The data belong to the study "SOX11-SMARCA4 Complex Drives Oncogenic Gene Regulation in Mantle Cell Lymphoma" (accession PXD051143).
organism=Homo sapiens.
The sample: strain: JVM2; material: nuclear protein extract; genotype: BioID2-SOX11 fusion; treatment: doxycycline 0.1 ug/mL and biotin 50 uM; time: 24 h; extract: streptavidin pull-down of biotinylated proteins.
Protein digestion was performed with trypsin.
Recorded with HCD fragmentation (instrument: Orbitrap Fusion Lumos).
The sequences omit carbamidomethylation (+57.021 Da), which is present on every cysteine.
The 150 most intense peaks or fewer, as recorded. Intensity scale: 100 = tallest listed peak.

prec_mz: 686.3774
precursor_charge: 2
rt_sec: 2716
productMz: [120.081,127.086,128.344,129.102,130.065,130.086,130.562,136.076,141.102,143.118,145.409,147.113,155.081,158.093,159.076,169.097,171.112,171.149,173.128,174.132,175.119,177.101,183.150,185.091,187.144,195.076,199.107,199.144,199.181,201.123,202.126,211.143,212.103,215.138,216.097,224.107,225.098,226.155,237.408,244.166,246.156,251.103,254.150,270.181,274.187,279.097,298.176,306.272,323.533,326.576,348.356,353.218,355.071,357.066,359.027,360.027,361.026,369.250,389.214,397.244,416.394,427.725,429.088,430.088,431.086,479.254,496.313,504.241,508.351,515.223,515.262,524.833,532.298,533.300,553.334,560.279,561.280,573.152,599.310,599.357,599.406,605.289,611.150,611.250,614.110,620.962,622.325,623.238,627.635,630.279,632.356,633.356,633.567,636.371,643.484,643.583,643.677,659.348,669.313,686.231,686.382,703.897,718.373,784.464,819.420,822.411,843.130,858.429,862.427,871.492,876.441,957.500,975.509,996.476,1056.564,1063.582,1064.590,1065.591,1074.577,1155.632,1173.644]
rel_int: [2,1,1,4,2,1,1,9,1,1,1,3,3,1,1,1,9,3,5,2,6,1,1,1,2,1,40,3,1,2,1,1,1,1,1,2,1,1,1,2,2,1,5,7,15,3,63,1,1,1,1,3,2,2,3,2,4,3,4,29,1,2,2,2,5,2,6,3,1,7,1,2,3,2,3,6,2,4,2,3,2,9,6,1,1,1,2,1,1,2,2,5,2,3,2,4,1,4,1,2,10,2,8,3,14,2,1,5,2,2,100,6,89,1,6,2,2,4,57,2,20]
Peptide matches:
- (+26)-TAVVVGTITDDVR (0.85)
- other (0.15)
Calculated mass: 1370.7405 Da | Precursor error: -0.2 ppm | Bond coverage: 11 of 12 | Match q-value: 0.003 | Observed mass: 1370.740 Da | Order not shown by the fragments: T1-A2
Annotation:
- 158.093: y1-NH3
- 159.076: int. GT
- 171.112: a2
- 171.149: int. VV-CO
- 175.119: y1
- 187.144: int. TI-CO
- 199.107: b2
- 199.144: int. VV
- 215.138: int. TI
- 270.181: a3
- 274.187: y2
- 298.176: b3
- 369.250: a4
- 389.214: y3
- 397.244: b4
- 479.254: y9-H2O²⁺
- 496.313: b5
- 504.241: y4
- 553.334: b6
- 605.289: y5
- 636.371: b7-H2O
- 686.382: precursor²⁺
- 718.373: y6
- 819.420: y7
- 858.429: y8-H2O
- 876.441: y8
- 957.500: y9-H2O
- 975.509: y9
- 1056.564: y10-H2O
- 1074.577: y10
- 1155.632: y11-H2O
- 1173.644: y11